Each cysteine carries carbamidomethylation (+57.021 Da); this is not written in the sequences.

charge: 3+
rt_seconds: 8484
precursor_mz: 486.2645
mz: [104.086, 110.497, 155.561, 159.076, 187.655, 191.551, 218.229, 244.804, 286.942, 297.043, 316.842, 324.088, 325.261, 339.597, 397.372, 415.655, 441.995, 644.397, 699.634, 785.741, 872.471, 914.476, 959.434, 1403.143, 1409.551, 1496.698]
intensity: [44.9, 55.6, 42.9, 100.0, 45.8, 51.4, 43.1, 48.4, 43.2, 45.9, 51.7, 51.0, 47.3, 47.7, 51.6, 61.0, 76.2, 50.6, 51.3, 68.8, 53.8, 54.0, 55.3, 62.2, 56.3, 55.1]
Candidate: VAFPGATDAELLPR 0.60
Labelled peaks: 914.476 is y8 | 959.434 is b10

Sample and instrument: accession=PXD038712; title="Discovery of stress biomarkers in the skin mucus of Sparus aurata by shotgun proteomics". Organism of origin: Sparus aurata. Recorded for this sample: material: skin mucus; treatment: hypoxia. Proteins were digested with trypsin. The instrument was Q Exactive.